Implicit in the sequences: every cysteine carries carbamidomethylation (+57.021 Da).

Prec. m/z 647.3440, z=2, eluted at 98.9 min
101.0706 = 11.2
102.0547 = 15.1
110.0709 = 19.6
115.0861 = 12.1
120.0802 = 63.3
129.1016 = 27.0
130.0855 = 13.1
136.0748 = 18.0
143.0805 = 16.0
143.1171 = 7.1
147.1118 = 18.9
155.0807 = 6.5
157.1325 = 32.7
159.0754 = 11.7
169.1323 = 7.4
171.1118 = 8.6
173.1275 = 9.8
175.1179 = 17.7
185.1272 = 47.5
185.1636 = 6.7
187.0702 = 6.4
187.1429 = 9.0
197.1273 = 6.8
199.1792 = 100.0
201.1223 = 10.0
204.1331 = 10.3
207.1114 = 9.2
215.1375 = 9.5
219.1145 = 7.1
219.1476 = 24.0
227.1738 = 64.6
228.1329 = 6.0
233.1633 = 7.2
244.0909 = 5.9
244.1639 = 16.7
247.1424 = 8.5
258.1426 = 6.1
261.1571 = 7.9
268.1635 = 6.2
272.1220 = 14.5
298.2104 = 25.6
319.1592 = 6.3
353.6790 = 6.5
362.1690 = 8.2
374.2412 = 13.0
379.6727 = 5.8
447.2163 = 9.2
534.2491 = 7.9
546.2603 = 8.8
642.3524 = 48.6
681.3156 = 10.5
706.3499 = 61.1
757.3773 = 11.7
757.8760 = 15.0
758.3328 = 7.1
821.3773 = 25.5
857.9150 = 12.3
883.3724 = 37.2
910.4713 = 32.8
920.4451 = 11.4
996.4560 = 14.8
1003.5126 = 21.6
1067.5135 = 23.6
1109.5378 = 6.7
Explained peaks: 147.1118 is y1; 204.1331 is y2; 319.1592 is y3; 447.2163 is y5; 534.2491 is y6; 681.3156 is y7; 883.3724 is y9; 996.4560 is y10; 1109.5378 is y11; 185.1272 is b2; 298.2104 is b3; 129.1016 is y1-H2O; 130.0855 is y1-NH3; 157.1325 is a2; 244.0909 is internal GAD; 120.0802 is immonium F
Rank 1: ALLISDFSGADGK, 90%
Modifications: none; Matched intensity: 30%; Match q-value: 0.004; Protein match: Nardilysin b (N-arginine dibasic convertase) (NRDC, A0A671VPY5); Taxon: Sparus aurata

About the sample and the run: Source organism: Sparus aurata. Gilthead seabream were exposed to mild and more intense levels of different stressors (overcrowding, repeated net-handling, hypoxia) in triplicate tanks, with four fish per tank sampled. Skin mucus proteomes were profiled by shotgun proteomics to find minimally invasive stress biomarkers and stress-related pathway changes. Digestion enzyme: trypsin. Note that the instrument was Q Exactive.